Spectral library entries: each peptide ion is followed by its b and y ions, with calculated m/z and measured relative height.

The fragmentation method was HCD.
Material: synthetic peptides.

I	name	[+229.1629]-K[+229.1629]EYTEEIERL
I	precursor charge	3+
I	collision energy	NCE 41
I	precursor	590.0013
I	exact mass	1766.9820
132.1019=5% [y1+]
288.2030=28% [y2+]
294.2177=13% [b1++]
358.7390=42% [b2++]
417.2456=23% [y3+]
440.2707=21% [b3++]
490.7945=25% [b4++]
530.3297=18% [y4+]
555.3158=77% [b5++]
587.4281=3% [b1+]
619.8371=100% [b6++]
659.3723=12% [y5+]
676.3791=9% [b7++]
716.4707=3% [b2+]
740.9004=18% [b8++]
788.4149=8% [y6+]
879.5340=2% [b3+]
889.4625=12% [y7+]
1052.5259=9% [y8+]
1109.6243=3% [b5+]
1181.5685=4% [y9+]
1238.6669=6% [b6+]
$$$$

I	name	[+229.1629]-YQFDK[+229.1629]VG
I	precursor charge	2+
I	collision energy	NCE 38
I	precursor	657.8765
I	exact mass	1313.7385
393.2336=66% [b1+]
521.2921=51% [b2+]
532.3656=100% [y3+]
570.8263=32% [b5++]
620.3605=20% [b6++]
647.3926=20% [y4+]
668.3605=15% [b3+]
783.3875=69% [b4+]
794.4610=23% [y5+]
922.5195=20% [y6+]
$$$$

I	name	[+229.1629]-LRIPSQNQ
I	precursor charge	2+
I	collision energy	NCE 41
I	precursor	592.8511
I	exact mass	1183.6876
147.0764=72% [y1+]
261.1194=44% [y2+]
343.2543=32% [b1+]
355.2498=16% [b4++]
389.1779=4% [y3+]
398.7657=36% [b5++]
462.7950=92% [b6++]
476.2100=4% [y4+]
499.3554=100% [b2+]
519.8165=100% [b7++]
573.2627=68% [y5+]
612.4395=24% [b3+]
686.3468=12% [y6+]
796.5242=48% [b5+]
842.4479=24% [y7+]
924.5828=44% [b6+]
1038.6257=28% [b7+]
$$$$